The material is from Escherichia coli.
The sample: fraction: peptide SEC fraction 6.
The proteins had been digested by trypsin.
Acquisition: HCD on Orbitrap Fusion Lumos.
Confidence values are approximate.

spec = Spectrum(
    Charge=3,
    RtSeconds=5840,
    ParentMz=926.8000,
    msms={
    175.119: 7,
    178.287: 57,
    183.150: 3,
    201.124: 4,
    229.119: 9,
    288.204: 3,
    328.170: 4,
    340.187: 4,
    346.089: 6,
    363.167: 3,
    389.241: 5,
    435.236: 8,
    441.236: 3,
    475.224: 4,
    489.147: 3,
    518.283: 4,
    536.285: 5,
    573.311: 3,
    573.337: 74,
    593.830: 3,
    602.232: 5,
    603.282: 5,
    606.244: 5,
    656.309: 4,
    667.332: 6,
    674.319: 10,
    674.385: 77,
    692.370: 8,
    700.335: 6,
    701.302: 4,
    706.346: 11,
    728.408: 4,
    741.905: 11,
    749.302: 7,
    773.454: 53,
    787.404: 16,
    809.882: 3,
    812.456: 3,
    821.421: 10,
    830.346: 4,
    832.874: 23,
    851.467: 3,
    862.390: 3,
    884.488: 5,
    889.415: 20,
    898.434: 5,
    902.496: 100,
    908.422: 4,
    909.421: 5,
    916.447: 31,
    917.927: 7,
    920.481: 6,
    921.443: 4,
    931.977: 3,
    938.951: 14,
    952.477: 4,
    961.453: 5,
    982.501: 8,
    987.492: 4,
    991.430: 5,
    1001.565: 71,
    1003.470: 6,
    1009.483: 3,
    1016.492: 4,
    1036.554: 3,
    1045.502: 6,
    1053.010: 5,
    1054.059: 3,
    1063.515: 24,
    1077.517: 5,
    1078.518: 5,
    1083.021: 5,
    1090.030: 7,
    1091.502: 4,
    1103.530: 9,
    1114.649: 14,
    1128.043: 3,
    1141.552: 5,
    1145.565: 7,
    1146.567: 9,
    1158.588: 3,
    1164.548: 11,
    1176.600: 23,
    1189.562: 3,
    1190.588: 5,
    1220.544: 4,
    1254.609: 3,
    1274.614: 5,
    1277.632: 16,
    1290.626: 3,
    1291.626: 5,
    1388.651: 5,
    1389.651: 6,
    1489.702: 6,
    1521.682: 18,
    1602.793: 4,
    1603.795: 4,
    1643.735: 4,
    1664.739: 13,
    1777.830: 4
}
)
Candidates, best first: {"MTLEQALEFIDDDE[Methyl]LVEVTPTSIR": "medium", "MTLEQALEFIDDD[Methyl]ELVEVTPTSIR": "very low", "MTLEQALEFIDD[Methyl]DELVEVTPTSIR": "very low"}
Protein's organism: Escherichia coli
Identified fragments for the leading candidate: y1 at 175.12; int VT at 201.12; int ID at 229.12; y2 at 288.20; b3-H2O at 328.17; int DDD at 346.09; b4 at 475.22; int DDDE[Methyl] at 489.15; y5 at 573.34; b5 at 603.28; b6-H2O at 656.31; b6 at 674.32; y6 at 674.39; y7 at 773.45; b7 at 787.40; y8-H2O at 884.49; b8-H2O at 898.43; y8 at 902.50; b8 at 916.45; y16++ at 931.98; y17-H2O++ at 987.49; y9 at 1001.57; b9-H2O at 1045.50; b9 at 1063.52; y10 at 1114.65; b10-H2O at 1158.59; b10 at 1176.60; b11 at 1291.63; b12-H2O at 1388.65; b12-H2O iso1 at 1389.65; b13 at 1521.68; y14 at 1602.79; y14 iso1 at 1603.80; b14 at 1664.74; b15 at 1777.83